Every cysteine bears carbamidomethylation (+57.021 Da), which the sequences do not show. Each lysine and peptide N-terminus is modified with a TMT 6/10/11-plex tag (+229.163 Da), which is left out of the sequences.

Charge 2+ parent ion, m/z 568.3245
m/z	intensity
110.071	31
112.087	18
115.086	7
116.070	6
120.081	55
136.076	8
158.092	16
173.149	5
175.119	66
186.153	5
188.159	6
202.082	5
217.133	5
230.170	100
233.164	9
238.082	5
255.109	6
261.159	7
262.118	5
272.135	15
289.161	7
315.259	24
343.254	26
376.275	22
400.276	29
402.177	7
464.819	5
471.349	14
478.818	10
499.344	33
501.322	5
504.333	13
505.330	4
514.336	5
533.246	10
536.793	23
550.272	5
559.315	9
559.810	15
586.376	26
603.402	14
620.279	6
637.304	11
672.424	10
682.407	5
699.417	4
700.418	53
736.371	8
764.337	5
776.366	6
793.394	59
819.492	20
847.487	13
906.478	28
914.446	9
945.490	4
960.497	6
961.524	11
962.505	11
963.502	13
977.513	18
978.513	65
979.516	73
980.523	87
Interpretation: IGVSNFNR (low); LGVSNFNR (low)
Mass alone cannot separate the I and L versions.
Precursor neutral mass: 1134.634 Da
Interpreted peaks (top candidate): [(112.09, "immonium R-NH3"), (120.08, "immonium F"), (158.09, "y1-NH3"), (175.12, "y1"), (202.08, "internal-SN"), (230.17, "cleaved tag"), (262.12, "internal-NF"), (272.14, "y2-NH3"), (289.16, "y2"), (315.26, "a1"), (343.25, "b1"), (400.28, "b2"), (471.35, "a3"), (499.34, "b3"), (533.25, "y4-NH3"), (550.27, "y4"), (559.32, "precursor-H2O++"), (559.81, "precursor-NH3++"), (586.38, "b4"), (620.28, "y5-NH3"), (637.30, "y5"), (672.42, "a5"), (682.41, "b5-H2O"), (700.42, "b5"), (736.37, "y6"), (776.37, "y7-NH3"), (793.39, "y7"), (819.49, "a6"), (847.49, "b6"), (961.52, "b7")]

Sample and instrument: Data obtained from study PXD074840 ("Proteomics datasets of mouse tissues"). Sample: Mus musculus. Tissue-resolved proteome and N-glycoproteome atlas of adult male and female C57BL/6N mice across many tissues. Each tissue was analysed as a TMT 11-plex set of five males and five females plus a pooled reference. Sample conditions: strain: C57BL/6N; sex: male and female mixed in TMT set. The proteins were cleaved with trypsin. Instrument and fragmentation method: Orbitrap Exploris 240, HCD.